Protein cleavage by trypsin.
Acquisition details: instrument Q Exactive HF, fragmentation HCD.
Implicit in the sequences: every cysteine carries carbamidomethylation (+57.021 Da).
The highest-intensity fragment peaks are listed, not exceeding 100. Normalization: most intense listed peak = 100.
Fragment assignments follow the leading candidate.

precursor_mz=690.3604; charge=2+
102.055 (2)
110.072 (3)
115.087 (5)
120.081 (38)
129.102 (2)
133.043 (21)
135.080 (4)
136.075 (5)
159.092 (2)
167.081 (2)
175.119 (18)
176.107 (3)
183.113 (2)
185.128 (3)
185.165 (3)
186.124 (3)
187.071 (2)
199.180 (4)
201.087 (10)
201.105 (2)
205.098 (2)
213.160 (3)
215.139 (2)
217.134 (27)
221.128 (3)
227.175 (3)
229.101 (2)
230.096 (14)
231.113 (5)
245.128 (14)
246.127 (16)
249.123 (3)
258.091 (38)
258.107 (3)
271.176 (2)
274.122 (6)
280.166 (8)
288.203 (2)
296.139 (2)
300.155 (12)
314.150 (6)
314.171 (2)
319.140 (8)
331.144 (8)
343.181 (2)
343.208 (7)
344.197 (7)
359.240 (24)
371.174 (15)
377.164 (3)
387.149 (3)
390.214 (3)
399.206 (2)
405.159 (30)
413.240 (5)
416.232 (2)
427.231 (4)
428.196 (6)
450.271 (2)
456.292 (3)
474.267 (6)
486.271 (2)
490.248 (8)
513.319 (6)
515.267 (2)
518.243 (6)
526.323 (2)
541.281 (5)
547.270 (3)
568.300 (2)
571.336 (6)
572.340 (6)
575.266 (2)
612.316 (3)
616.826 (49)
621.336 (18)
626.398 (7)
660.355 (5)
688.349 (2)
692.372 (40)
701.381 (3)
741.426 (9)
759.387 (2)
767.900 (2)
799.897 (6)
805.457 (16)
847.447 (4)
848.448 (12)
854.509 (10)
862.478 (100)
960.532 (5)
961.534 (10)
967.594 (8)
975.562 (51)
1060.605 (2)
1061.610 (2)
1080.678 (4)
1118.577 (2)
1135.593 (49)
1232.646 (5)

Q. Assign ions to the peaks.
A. [(175.119, "y1"), (288.203, "y2"), (359.240, "y3"), (474.267, "y4"), (621.336, "y5"), (692.372, "y6"), (805.457, "y7"), (862.478, "y8"), (975.562, "y9"), (1135.593, "y10"), (568.300, "y10++"), (1232.646, "y11"), (616.826, "y11++"), (245.128, "b2"), (405.159, "b3"), (518.243, "b4"), (575.266, "b5"), (688.349, "b6"), (759.387, "b7"), (271.176, "y2-NH3"), (387.149, "b3-H2O"), (217.134, "a2"), (377.164, "a3"), (490.248, "a4"), (547.270, "a5"), (660.355, "a6"), (185.128, "int(LA)"), (187.071, "int(DA)"), (230.096, "int(PC-CO)"), (246.127, "int(CL-CO)"), (258.091, "int(PC)"), (274.122, "int(CL)"), (300.155, "int(DAL)"), (331.144, "int(CLG)"), (371.174, "int(PCL)"), (428.196, "int(PCLG)"), (541.281, "int(PCLGL)"), (612.316, "int(PCLGLA)"), (120.081, "imm. F"), (133.043, "imm. C(cam)")]

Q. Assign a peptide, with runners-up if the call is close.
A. FPCLGLAFDALR 0.99
Looks chimeric with: FGNVLFEPLWR [z=2] - b2 205.098, b3 319.140, y4 571.336, y6 847.447, y7 960.532